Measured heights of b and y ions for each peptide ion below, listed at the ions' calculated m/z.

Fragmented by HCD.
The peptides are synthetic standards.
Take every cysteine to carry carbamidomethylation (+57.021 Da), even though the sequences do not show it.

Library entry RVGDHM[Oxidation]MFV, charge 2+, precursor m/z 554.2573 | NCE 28
356.663(100%) = b6++; 422.184(76%) = b7++; 495.718(31%) = b8++; 565.284(19%) = b5+; 265.155(14%) = y2+;
283.146(14%) = b5++; 843.360(12%) = b7+; 712.320(10%) = b6+; 428.225(9%) = b4+; 118.086(2%) = y1+;
396.195(2%) = y3+; 680.289(2%) = y5+

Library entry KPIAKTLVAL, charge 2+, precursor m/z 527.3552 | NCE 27
925.608(100%) = y9+; 203.139(75%) = y2+; 851.571(66%) = b8+; 463.308(65%) = y9++; 426.289(54%) = b8++;
461.808(51%) = b9++; 828.555(29%) = y8+; 715.471(28%) = y7+; 132.102(28%) = y1+; 339.239(27%) = b3+;
410.276(24%) = b4+; 752.503(20%) = b7+; 226.155(19%) = b2+; 538.371(13%) = b5+; 376.755(8%) = b7++;
644.434(8%) = y6+; 639.419(6%) = b6+; 302.207(5%) = y3+

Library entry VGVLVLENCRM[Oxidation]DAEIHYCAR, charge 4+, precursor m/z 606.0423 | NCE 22
722.668(100%) = y17+++; 684.973(96%) = y16+++; 651.950(69%) = y15+++; 774.698(43%) = y19+++; 256.166(25%) = b3+;
614.256(23%) = y14+++; 369.250(17%) = b4+; 755.691(15%) = y18+++; 468.318(9%) = b5+; 157.097(8%) = b2+;
571.241(8%) = y13+++; 410.200(4%) = y6++; 510.240(3%) = y8++; 581.402(3%) = b6+; 977.422(3%) = y15++;
175.119(3%) = y1+; 353.658(2%) = y5++; 569.250(2%) = y4+

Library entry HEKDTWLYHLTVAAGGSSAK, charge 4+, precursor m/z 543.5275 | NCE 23
506.257(100%) = y6+; 532.272(71%) = b13+++; 577.294(66%) = y7+; 648.331(64%) = y8+; 475.570(56%) = b11+++;
797.904(48%) = b13++; 762.386(37%) = b12++; 712.852(34%) = b11++; 605.786(32%) = b9++; 508.593(30%) = b12+++;
747.400(24%) = y9+; 289.151(19%) = y7++; 555.951(18%) = b14+++; 449.235(18%) = y5+; 662.328(17%) = b10++;
848.447(13%) = y10+; 441.888(13%) = b10+++; 324.669(12%) = y8++; 833.423(10%) = b14++; 147.113(8%) = y1+;
687.872(7%) = y14++; 574.958(6%) = b15+++; 374.203(4%) = y9++; 392.214(3%) = y4+; 253.632(3%) = y6++;
631.330(3%) = y13++; 404.193(3%) = b9+++; 267.109(2%) = b2+; 305.182(2%) = y3+; 399.182(2%) = b6++;
225.121(2%) = y5++

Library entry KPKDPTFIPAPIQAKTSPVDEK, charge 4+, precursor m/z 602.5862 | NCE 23
740.904(100%) = y14++; 464.269(46%) = b8++; 494.272(41%) = y14+++; 656.859(14%) = y12++; 407.727(13%) = b7++;
814.446(10%) = b7+; 927.530(8%) = b8+; 276.155(4%) = y2+; 797.446(3%) = y15++; 531.966(3%) = y15+++;
692.378(3%) = y13++; 548.313(2%) = b10++; 667.377(2%) = b6+; 334.192(1%) = b6++; 760.414(1%) = y21+++;
512.795(1%) = b9++; 438.242(1%) = y12+++; 226.155(1%) = b2+; 870.980(1%) = y16++; 775.383(1%) = y7+;
587.304(1%) = y5+; 469.277(1%) = b4+; 147.113(1%) = y1+; 391.182(1%) = y3+; 974.515(1%) = y9+;
711.397(1%) = b20+++; 903.478(1%) = y8+; 674.336(1%) = y6+; 551.791(1%) = y10++; 354.250(1%) = b3+;
647.023(1%) = y18+++; 1102.574(1%) = y10+; 608.333(1%) = y11++; 717.411(1%) = b13++; 566.330(1%) = b5+;
728.063(1%) = y20+++; 1095.620(1%) = b10+; 653.382(1%) = b12++; 487.761(1%) = y9++

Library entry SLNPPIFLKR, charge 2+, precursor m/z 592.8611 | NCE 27
435.782(100%) = y7++; 870.556(64%) = y7+; 492.803(52%) = y8++; 201.123(26%) = b2+; 773.503(24%) = y6+;
984.599(17%) = y8+; 387.255(11%) = y6++; 315.166(11%) = b3+; 175.119(8%) = y1+; 563.366(3%) = y4+;
549.345(3%) = y9++; 676.450(2%) = y5+; 412.219(1%) = b4+; 303.214(1%) = y2+; 416.298(1%) = y3+